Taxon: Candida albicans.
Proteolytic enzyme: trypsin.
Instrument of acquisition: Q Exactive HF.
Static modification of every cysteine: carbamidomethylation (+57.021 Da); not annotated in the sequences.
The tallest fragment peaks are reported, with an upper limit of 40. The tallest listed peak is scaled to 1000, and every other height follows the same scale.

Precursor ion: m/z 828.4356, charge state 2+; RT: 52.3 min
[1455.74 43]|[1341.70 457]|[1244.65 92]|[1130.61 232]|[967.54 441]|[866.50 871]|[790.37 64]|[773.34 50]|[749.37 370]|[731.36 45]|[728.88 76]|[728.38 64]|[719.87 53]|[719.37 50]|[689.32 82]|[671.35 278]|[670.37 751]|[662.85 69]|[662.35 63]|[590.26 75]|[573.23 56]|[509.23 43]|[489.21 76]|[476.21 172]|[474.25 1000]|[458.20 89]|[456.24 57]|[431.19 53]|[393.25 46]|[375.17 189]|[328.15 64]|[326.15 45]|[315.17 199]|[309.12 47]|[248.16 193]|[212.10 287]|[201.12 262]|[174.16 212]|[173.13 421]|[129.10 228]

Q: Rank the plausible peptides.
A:
#1 SINPNYTPVPVPETK | 99%

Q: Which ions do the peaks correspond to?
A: {"129.10": "y1-H2O", "173.13": "a2", "201.12": "b2", "212.10": "int(NP)", "248.16": "y2", "315.17": "b3", "326.15": "int(NPN)", "328.15": "int(PET)", "375.17": "int(PNY)", "393.25": "int(PVPV)", "456.24": "y4-H2O", "474.25": "y4", "476.21": "int(PNYT)", "489.21": "int(NPNY)", "509.23": "b5-NH3", "662.35": "y12-H2O^2", "662.85": "y12-H2O^2 13C", "670.37": "y6", "671.35": "y12^2", "689.32": "b6", "719.37": "y13-H2O^2", "719.87": "y13-NH3^2", "728.38": "y13^2", "728.88": "y13^2 13C", "773.34": "b7-NH3", "790.37": "b7", "866.50": "y8", "967.54": "y9", "1130.61": "y10", "1244.65": "y11", "1341.70": "y12", "1455.74": "y13"}

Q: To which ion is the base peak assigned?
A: m/z 474.25 represents y4, namely the last 4 residues (PETK), charge 1+.